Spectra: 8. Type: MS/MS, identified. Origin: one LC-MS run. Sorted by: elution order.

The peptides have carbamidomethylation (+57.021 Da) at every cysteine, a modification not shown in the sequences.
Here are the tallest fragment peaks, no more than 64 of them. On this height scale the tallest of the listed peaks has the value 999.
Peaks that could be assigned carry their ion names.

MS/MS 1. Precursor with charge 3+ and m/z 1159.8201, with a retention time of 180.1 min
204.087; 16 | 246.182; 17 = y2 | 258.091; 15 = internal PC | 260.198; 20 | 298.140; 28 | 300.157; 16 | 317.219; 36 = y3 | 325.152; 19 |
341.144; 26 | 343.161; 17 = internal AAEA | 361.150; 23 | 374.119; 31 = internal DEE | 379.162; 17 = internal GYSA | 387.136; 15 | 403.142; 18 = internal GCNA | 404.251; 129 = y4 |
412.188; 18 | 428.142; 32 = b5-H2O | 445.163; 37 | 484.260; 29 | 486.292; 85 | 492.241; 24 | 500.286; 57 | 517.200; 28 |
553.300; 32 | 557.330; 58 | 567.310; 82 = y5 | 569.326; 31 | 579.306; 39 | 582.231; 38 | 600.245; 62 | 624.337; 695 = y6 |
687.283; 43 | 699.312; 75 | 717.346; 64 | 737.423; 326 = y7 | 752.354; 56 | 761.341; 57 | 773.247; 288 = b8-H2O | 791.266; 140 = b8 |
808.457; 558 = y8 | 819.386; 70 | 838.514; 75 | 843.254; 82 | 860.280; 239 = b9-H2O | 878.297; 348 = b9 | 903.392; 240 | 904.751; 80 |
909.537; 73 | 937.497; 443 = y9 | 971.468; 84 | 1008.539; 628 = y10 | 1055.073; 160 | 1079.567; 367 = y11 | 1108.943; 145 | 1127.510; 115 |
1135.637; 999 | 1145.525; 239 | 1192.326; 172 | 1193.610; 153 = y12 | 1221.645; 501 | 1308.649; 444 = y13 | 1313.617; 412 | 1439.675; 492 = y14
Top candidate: ESGDGCNASPCTGTTVADEEMDNAAEAIGYSAVK
Reliability: 0.90

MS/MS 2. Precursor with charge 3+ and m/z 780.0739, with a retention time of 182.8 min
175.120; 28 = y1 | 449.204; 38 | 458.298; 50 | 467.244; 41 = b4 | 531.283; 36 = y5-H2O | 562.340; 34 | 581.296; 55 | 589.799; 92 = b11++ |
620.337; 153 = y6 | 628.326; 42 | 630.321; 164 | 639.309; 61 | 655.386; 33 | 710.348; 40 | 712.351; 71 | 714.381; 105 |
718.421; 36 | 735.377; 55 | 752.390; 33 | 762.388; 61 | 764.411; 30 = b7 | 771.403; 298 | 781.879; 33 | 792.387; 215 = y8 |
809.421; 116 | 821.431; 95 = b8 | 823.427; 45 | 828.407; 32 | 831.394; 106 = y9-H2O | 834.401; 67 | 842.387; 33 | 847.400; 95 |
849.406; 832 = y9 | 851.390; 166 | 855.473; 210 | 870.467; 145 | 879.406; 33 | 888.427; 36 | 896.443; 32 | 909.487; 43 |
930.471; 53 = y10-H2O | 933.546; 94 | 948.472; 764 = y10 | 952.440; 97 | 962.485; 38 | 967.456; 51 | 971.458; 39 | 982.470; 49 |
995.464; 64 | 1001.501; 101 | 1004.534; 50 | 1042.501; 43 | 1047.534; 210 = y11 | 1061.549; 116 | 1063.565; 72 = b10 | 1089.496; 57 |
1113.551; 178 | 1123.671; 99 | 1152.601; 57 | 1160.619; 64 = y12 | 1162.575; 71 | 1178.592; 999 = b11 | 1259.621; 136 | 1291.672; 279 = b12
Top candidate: VMVHPTVGLEDIVVGGDASSLSR
Reliability: 0.99

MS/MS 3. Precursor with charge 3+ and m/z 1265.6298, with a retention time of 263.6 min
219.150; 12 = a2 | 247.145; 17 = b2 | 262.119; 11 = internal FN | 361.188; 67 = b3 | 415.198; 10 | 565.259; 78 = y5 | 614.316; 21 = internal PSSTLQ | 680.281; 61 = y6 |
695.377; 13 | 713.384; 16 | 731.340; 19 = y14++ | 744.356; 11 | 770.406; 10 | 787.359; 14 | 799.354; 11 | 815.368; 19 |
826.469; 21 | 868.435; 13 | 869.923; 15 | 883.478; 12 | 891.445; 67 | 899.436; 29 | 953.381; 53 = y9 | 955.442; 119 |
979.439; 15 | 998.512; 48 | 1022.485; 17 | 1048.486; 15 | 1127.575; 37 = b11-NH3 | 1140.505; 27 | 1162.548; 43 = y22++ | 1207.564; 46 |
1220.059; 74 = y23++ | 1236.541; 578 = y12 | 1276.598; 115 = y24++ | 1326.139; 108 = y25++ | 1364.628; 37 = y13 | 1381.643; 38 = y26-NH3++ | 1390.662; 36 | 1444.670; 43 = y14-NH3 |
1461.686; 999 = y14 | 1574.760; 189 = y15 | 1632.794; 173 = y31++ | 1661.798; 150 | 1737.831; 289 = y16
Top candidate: VFNLGPSSTLQVIDETGEAVYLPKPSVSADDSSSER
Reliability: 0.90

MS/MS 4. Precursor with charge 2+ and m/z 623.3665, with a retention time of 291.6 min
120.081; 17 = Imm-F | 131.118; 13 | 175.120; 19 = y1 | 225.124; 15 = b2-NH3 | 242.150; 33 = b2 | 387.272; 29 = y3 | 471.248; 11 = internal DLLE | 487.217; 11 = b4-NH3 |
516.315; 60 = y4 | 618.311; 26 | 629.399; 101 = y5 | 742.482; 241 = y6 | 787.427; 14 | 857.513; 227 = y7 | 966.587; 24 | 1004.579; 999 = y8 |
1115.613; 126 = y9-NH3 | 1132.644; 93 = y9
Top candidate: IQFDLLELVR
Reliability: 0.99

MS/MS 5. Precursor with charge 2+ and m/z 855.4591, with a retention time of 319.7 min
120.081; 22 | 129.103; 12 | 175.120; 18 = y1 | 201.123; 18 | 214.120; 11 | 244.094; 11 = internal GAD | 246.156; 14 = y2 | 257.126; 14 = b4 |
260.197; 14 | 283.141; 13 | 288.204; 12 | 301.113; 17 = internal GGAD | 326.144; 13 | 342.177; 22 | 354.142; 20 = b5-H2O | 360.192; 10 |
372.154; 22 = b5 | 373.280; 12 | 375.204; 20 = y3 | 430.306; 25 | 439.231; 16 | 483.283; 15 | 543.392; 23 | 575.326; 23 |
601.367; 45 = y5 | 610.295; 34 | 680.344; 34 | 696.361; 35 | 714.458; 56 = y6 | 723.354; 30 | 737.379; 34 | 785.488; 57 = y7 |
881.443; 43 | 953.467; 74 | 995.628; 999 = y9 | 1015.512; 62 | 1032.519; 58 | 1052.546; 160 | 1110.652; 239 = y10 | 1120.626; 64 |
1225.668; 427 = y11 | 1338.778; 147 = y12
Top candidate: AGGADLDDPLAILLEAR
Reliability: 0.99

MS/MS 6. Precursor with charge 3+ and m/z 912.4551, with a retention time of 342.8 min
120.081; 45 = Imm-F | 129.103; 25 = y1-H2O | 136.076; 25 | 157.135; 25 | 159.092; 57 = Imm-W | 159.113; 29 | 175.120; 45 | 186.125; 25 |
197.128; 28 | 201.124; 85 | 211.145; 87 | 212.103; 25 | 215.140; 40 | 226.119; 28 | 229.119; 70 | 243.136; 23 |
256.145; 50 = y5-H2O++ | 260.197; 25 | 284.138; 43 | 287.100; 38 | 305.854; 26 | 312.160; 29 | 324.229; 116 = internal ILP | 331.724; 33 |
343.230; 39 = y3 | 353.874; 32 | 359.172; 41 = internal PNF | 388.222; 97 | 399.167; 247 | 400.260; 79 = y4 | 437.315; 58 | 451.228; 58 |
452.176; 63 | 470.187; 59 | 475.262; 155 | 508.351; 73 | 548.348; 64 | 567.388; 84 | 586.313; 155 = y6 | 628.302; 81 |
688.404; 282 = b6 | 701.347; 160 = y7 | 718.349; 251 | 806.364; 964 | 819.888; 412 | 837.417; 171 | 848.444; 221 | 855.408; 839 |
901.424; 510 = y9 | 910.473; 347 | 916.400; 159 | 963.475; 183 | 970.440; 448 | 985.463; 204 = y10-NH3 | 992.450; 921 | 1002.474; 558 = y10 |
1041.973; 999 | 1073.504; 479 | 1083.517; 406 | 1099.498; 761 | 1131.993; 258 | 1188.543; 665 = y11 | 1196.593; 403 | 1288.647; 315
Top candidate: KFADILPNFVESWWTAEDGEGPVK
Reliability: 0.90

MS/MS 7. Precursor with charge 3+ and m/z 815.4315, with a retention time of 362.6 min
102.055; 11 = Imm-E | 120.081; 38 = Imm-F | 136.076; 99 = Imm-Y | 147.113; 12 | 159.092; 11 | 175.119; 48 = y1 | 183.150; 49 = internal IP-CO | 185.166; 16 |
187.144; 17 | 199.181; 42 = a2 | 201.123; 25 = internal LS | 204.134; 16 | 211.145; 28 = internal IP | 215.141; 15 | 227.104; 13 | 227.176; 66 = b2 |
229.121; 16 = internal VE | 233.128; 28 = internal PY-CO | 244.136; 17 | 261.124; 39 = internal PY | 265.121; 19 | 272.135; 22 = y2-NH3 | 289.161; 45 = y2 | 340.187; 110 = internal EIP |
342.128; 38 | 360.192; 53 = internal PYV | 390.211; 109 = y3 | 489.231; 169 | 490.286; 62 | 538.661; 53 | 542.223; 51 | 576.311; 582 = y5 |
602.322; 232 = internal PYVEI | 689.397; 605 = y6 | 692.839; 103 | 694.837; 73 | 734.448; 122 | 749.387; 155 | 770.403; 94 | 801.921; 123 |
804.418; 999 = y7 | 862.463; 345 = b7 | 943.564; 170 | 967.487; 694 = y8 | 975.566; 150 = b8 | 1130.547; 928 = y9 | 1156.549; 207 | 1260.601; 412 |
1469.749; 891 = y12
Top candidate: LLFPYVEIPLEYYDLSVTNR
Reliability: 0.99

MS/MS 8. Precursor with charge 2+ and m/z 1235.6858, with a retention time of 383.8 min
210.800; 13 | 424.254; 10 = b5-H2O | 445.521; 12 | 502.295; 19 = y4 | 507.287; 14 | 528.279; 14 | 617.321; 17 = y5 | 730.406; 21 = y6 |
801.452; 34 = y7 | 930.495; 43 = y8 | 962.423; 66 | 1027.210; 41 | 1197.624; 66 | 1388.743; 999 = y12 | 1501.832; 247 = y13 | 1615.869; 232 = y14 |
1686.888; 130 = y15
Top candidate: ISLAGLTQANLPYVVEAIDEVVR
Reliability: 0.90

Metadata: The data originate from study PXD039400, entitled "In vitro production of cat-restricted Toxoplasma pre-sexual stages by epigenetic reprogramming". Species listed for the study: Homo sapiens and Toxoplasma gondii RH. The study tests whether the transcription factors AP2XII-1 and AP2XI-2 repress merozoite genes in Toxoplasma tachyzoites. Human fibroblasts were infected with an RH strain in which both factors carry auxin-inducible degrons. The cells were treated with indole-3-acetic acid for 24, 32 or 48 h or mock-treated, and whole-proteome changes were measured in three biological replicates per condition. The enzyme used for digestion was trypsin. Instrument used: Q Exactive HF.